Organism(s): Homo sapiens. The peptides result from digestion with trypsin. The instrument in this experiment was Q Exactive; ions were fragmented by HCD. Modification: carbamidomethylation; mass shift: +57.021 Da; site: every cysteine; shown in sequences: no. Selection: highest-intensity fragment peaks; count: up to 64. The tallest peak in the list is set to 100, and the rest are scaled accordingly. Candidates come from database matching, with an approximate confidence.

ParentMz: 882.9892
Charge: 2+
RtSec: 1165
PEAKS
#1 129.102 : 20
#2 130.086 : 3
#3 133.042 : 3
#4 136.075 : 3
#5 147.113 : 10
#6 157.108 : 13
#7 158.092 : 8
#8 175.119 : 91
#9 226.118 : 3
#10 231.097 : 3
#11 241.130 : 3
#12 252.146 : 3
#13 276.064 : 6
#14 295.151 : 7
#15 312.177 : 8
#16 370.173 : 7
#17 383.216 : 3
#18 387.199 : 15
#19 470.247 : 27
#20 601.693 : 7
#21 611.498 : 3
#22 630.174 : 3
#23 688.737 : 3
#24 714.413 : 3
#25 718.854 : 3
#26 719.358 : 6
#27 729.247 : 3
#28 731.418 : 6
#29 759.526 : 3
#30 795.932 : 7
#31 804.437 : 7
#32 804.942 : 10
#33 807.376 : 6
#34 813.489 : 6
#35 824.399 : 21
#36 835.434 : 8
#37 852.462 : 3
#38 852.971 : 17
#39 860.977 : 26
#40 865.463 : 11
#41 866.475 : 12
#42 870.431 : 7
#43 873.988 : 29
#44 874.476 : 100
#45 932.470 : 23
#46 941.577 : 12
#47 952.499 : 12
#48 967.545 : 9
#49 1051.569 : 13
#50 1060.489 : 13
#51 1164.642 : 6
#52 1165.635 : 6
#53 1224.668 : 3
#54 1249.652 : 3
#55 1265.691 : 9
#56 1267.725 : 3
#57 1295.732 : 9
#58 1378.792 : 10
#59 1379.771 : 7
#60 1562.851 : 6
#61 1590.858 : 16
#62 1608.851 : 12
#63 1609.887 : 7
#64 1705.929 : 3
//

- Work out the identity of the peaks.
  y1 +R = 175.12 | y2 +H = 312.18 | y3 +A = 383.22 | y4 +S = 470.25 | y7 +PQE = 824.40 | y8 +K = 952.50 | y9 +V = 1051.57 | y10 +I = 1164.64 | y11 +T = 1265.69 | y12 +I = 1378.79 | y14 +TE = 1608.85 | y14++ = 804.94 | b3 +RTE = 387.20 | b6 +ITI = 714.41 | b7 +V = 813.49 | b8 +K = 941.58 | b11 +PQE = 1295.73 | b14 +SAH = 1590.86 | b14++ = 795.93 | y1-H2O = 157.11 | y1-NH3 = 158.09 | y2-NH3 = 295.15 | y7-NH3 = 807.38 | b2-NH3 = 241.13 | b3-NH3 = 370.17 | precursor-H2O++ = 873.99 | precursor-NH3++ = 874.48 | int PQ = 226.12 | int TE = 231.10 | y10 isotope = 1165.64

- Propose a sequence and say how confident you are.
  {"RTEITIVKPQESAHR": 0.99}

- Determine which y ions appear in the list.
  y1, y2, y3, y4, y7, y8, y9, y10, y11, y12 and y14.

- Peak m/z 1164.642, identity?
  It is y10 at m/z 1164.642: the last 10 residues (IVKPQESAHR), charge 1+.